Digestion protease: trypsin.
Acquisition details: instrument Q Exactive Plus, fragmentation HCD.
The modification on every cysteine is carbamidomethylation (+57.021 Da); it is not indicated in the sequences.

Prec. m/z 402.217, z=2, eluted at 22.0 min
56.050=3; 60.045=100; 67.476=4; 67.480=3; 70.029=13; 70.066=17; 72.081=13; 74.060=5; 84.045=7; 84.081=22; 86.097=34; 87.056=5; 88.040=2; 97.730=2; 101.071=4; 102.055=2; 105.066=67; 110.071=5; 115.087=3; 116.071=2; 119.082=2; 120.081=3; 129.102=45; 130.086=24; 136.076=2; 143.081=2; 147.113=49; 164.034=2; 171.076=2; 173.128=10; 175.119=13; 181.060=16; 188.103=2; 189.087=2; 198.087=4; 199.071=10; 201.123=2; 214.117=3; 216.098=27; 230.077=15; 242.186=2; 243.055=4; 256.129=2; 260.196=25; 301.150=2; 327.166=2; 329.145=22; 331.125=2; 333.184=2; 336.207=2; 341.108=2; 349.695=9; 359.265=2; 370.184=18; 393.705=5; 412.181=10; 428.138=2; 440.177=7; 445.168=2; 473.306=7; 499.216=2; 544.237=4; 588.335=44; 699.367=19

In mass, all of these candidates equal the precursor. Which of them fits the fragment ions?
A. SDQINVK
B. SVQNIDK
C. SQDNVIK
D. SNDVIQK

Answer C: SQDNVIK.

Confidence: 99%
Fragment assignments: a1+ (60.045), Imm-V (72.081), Imm-Q-NH3 (84.045), Imm-K-NH3 (84.081), Imm-L/I (86.097), Imm-N (87.056), Imm-D (88.040), Imm-Q (101.071), y1-H2O+ (129.102), y1-NH3+ (130.086), y1+ (147.113), a2+ (188.103), b2-H2O+ (198.087), b2-NH3+ (199.071), NV internal (214.117), b2+ (216.098), DN internal (230.077), y2-H2O+ (242.186), y2+ (260.196), DNV internal (329.145), b3+ (331.125), y6-H2O++ (349.695), y3+ (359.265), p-NH3++ (393.705), b4-NH3+ (428.138), b4+ (445.168), y4+ (473.306), b5+ (544.237), y5+ (588.335), y6-NH3+ (699.367)